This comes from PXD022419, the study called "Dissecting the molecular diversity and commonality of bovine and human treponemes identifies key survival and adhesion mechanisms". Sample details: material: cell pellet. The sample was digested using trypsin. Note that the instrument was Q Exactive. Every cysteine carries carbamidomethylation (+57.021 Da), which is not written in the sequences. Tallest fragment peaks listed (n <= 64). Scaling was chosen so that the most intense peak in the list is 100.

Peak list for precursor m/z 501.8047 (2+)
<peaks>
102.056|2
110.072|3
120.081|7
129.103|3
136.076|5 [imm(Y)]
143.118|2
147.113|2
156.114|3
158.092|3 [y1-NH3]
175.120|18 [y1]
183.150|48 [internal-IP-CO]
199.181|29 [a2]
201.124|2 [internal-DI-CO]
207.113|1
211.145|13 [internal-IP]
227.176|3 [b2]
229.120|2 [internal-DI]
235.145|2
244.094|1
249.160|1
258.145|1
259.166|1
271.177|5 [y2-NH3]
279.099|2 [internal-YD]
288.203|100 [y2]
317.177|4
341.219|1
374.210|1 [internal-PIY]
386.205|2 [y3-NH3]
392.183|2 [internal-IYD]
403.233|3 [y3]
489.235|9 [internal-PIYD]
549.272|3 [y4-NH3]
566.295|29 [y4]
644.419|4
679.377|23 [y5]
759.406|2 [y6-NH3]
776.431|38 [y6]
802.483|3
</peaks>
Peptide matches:
1) LIPIYDIR (0.99)
Modifications: none
Chemical formula: C48H79N11O12
Theoretical neutral mass: 1001.5910 Da
Bonds covered: 6 of 7
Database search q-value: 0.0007
From protein: ATP-binding cassette domain-containing protein (FUT82_12465, A0AAE6M8A9)
Protein positions: 335-342